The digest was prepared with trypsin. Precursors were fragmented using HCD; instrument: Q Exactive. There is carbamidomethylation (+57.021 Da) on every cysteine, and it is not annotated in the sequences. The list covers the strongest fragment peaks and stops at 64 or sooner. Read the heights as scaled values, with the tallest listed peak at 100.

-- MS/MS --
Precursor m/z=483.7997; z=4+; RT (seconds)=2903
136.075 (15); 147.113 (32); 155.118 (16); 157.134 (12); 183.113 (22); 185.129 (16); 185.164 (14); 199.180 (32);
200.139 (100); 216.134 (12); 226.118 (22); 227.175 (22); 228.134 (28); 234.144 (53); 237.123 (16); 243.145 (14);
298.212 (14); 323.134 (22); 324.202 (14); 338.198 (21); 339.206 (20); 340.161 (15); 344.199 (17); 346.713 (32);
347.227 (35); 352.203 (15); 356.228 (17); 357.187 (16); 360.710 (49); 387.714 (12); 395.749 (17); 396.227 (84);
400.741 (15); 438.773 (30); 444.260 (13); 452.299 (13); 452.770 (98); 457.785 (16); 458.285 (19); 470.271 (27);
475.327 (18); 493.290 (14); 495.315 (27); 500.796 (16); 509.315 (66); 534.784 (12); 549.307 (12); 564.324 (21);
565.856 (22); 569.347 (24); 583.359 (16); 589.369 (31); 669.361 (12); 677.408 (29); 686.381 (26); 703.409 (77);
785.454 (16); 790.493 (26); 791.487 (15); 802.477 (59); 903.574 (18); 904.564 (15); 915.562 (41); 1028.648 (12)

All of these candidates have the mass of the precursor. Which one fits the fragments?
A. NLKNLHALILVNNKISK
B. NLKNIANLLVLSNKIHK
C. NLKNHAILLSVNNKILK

A. How many b and y ions does each candidate match? 20 for A, 5 for B and 10 for C.

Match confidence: 0.99
Annotated peaks: 200.14 [a2], 452.77 [b8++], 396.23 [b7++], 703.41 [y6], 509.32 [b9++], 802.48 [y7], 234.14 [y2], 360.71 [b6++], 915.56 [y8], 347.23 [y3], 199.18 [int LI-CO], 147.11 [y1], 589.37 [y5], 228.13 [b2], 470.27 [b4], 686.38 [y6-NH3], 565.86 [b10++], 227.18 [int LI], 339.21 [b3-NH3], 458.29 [y8++], 475.33 [y4], 356.23 [b3], 785.45 [y7-NH3], 185.13 [int AL], 357.19 [int NNK], 500.80 [b9-NH3++], 583.36 [b5], 352.20 [y6++], 493.29 [int KNLH], 243.15 [int KN], 298.21 [int ALI], 444.26 [b8-NH3++], 216.13 [y2-H2O], 1028.65 [y9], 387.71 [b7-NH3++], 157.13 [int AL-CO]